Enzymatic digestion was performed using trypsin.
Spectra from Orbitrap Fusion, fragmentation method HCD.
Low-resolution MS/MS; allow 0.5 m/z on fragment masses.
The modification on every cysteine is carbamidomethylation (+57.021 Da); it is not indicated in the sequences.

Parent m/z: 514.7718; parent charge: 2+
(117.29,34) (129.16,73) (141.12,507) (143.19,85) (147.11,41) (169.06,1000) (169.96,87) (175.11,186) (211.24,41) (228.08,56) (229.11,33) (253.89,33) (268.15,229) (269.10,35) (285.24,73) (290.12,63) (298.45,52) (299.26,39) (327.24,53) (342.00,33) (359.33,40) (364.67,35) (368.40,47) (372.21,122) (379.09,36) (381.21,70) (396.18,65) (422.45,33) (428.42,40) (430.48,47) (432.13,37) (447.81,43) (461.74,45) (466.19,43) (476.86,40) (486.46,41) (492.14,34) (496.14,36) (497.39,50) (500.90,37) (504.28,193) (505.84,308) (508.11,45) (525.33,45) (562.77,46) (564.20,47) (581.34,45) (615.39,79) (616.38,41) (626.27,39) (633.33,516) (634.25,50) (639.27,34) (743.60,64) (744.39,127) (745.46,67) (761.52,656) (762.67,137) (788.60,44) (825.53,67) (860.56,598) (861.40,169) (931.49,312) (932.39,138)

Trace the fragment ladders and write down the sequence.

Precursor record: m/z 514.7718 | charge 2+ | neutral mass 1027.529 Da.

y-ion series, C-terminus onward, starting at 19.018 (water plus a proton):
y1 175.11: +156.09 = R
y2 290.12: +115.01 = D
y4 504.28: +214.16 = a gap, perhaps D + V, or L/I + T
y5 633.33: +129.05 = E
y6 761.52: +128.19 = K/Q
y7 860.56: +99.04 = V
y8 931.49: +70.93 = A
MH+ - last y ion: 97.05 = P

The b ladder begins at 1.007 (a proton) and is read from the N-terminus:
b2 169.06: +168.05 = a gap, perhaps A + P
b3 268.15: +99.09 = V
b4 396.18: +128.03 = K/Q
b5 525.33: +129.15 = E
b6 626.27: +100.94 = T
The gap from the last b ion to the whole peptide (MH+, less water) is 384.26, which corresponds to an open gap

Across the two ladders, b 626.27 to the complement of y 290.12: 113.15 = L/I

Match = PAVQETIDR, mass (calc.) = 1027.530 Da. The steps do not tell L from I or K from Q, so the letters chosen there are not shown by the ladders.

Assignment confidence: high, 99%
Peak assignments: 141.12 = a2, 169.06 = b2, 175.11 = y1, 268.15 = b3, 290.12 = y2, 372.21 = y6-H2O++, 381.21 = y6++, 396.18 = b4, 504.28 = y4, 505.84 = precursor-H2O++, 525.33 = b5, 615.39 = y5-H2O, 626.27 = b6, 633.33 = y5, 634.25 = y5 M+1, 744.39 = y6-NH3, 745.46 = y6-NH3 M+1, 761.52 = y6, 762.67 = y6 M+1, 860.56 = y7, 861.40 = y7 M+1, 931.49 = y8, 932.39 = y8 M+1